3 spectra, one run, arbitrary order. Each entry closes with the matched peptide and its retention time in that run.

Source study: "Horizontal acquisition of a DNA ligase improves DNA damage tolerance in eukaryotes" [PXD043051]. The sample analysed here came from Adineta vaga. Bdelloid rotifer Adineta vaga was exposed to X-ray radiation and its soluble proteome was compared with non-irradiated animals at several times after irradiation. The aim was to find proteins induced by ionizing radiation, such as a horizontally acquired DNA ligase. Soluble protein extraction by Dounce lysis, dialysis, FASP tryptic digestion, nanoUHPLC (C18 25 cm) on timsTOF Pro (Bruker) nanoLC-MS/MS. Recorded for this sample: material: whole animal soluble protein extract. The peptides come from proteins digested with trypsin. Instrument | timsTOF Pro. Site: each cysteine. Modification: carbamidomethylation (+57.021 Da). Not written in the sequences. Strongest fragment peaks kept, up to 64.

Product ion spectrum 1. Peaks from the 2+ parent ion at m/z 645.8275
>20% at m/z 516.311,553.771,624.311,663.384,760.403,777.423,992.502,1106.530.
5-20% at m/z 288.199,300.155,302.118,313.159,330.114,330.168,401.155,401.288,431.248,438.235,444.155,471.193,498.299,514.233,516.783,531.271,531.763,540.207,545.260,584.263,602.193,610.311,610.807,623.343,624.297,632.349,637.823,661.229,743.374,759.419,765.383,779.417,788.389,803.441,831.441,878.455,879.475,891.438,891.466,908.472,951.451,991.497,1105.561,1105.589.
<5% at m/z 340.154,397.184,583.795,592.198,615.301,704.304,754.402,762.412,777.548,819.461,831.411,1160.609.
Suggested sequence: ALDT[Dehydrated]MNFDLLR (very likely, 85%)
Fragment annotation: 288.199 = y2, 300.155 = b3, 330.114 = internal DT[Dehydrated]M, 401.288 = y3, 444.155 = internal DT[Dehydrated]MN, 498.299 = y4-H2O, 514.233 = b5, 516.311 = y4, 545.260 = y9-NH3++, 553.771 = y9++, 610.311 = y10++, 663.384 = y5, 759.419 = y6-H2O, 760.403 = y6-NH3, 777.423 = y6, 891.438 = y7-NH3, 908.472 = y7, 991.497 = y8, 1106.530 = y9
Recorded at 74.7 min

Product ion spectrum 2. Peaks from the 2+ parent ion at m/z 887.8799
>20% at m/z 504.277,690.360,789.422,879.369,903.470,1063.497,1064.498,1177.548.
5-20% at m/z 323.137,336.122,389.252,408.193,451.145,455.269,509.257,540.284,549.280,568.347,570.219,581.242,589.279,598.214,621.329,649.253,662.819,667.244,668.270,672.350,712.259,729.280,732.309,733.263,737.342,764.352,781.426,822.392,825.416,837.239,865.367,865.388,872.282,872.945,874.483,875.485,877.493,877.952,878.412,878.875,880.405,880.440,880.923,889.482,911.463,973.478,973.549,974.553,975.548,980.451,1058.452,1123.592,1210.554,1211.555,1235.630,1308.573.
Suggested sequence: GYDDFNCNVWDTLR (near certain, 99%)
Fragment annotation: 336.122 = b3, 389.252 = y3, 451.145 = b4, 504.277 = y4, 570.219 = a5, 589.279 = y9++, 598.214 = b5, 662.819 = y10++, 672.350 = y5-H2O, 690.360 = y5, 712.259 = b6, 789.422 = y6, 872.282 = b7, 878.875 = prec-H2O++, 879.369 = prec-NH3++, 903.470 = y7, 1063.497 = y8, 1064.498 = y8 isotope, 1177.548 = y9
Recorded at 73.0 min

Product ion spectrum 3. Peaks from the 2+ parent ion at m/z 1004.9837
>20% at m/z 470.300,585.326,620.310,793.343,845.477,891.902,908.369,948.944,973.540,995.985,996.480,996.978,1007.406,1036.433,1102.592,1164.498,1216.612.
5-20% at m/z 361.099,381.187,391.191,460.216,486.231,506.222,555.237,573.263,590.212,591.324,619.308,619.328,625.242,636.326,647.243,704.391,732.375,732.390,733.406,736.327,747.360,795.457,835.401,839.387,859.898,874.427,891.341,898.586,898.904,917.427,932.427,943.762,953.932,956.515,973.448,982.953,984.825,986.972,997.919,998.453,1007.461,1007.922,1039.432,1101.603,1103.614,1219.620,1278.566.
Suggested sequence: IIKDDFLQQN[Deamidated]GYSSHDK (near certain, 99%)
Fragment annotation: 381.187 = y3-H2O, 470.300 = b4, 486.231 = y4, 506.222 = internal KDDF, 573.263 = y5, 585.326 = b5, 732.390 = b6, 736.327 = y6, 793.343 = y7, 845.477 = b7, 874.427 = b15++, 891.341 = y8-NH3, 891.902 = y15++, 908.369 = y8, 956.515 = b8-NH3, 973.540 = b8, 995.985 = prec-H2O++, 996.480 = prec-NH3++, 996.978 = prec-NH3++ isotope, 1036.433 = y9, 1101.603 = b9, 1164.498 = y10, 1216.612 = b10
Recorded at 37.2 min